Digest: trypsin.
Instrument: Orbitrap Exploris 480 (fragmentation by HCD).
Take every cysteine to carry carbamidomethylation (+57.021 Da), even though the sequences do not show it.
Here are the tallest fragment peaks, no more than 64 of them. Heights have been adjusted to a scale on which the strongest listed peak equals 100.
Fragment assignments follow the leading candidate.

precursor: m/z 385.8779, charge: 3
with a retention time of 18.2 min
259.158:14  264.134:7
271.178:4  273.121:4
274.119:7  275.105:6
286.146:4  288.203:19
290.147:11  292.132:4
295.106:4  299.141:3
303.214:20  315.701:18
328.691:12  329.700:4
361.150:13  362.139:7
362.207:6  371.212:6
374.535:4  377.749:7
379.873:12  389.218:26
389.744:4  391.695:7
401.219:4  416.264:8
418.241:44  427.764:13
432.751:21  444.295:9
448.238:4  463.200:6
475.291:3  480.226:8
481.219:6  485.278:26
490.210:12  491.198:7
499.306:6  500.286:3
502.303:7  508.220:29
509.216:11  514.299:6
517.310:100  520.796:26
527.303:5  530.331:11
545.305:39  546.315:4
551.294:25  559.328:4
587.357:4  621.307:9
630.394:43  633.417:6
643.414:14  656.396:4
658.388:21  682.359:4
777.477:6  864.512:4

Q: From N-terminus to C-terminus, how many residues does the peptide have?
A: It contains 9 residues.

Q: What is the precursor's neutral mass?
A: 1154.612 Da, obtained as 3 × (m/z − 1.00728).

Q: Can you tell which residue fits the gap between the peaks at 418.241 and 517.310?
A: Subtraction gives 99.069, which matches the residue mass of valine (V) (99.068).

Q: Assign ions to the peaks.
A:
- y4++, 259.158
- a2, 264.134
- b2-H2O, 274.119
- b2-NH3, 275.105
- b2, 292.132
- y2, 303.214
- y5++, 315.701
- b3-H2O, 361.150
- b3-NH3, 362.139
- precursor-H2O+++, 379.873
- y3-NH3, 401.219
- y3, 418.241
- y7++, 432.751
- y4-NH3, 500.286
- b4-H2O, 508.220
- y4, 517.310
- b5-H2O, 621.307
- y5, 630.394

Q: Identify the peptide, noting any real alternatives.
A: QYSFIVDRK (0.99)

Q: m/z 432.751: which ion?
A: At m/z 432.751 the ion is y7++, which denotes the last 7 residues (SFIVDRK), charge 2+.

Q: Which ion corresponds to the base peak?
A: m/z 517.310, ion y4, the last 4 residues (VDRK), charge 1+.